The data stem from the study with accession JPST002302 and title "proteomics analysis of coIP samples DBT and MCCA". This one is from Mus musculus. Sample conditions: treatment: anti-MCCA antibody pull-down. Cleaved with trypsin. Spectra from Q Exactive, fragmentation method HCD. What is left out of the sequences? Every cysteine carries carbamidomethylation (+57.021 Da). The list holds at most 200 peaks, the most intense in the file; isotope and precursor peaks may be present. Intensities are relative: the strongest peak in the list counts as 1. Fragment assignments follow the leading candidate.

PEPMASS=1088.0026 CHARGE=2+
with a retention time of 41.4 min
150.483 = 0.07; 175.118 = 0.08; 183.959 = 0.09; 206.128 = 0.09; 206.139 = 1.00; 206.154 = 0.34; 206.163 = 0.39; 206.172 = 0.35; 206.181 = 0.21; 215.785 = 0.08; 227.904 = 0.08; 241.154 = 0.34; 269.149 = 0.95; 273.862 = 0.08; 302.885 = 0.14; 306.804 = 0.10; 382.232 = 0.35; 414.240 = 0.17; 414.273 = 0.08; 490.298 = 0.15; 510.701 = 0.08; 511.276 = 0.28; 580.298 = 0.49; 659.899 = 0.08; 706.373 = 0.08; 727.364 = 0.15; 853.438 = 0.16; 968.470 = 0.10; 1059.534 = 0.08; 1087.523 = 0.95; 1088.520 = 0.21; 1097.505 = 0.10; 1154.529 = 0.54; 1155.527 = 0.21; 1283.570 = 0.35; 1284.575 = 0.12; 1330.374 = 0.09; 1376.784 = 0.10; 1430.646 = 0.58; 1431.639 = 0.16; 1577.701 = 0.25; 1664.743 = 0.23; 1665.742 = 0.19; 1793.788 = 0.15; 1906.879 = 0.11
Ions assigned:
| m/z | ion |
|---|---|
| 175.12 | y1+ |
| 241.15 | a2+ |
| 269.15 | b2+ |
| 382.23 | b3+ |
| 490.30 | y4+ |
| 511.28 | b4+ |
| 580.30 | b5-H2O+ |
| 706.37 | y6+ |
| 727.36 | b6-H2O+ |
| 853.44 | y7+ |
| 968.47 | y8+ |
| 1097.51 | y9+ |
| 1154.53 | y10+ |
| 1155.53 | y10+ iso1 |
| 1283.57 | y11+ |
| 1284.58 | y11+ iso1 |
| 1430.65 | y12+ |
| 1431.64 | y12+ iso1 |
| 1577.70 | y13+ |
| 1664.74 | y14+ |
| 1665.74 | y14+ iso1 |
| 1793.79 | y15+ |
| 1906.88 | y16+ |
Proposed peptides:
  (+26.02)-IEIESFFEGEDFSETLTR: 0.85
  none of these: 0.15
Calculated mass: 2174.0055 Da; Precursor mass error: -6.8 ppm; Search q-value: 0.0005; Protein match: Endoplasmic reticulum chaperone BiP (Hspa5, P20029); Observed mass: 2173.991 Da; Order taken from the database: I1-E2, S13-E14, T15-T17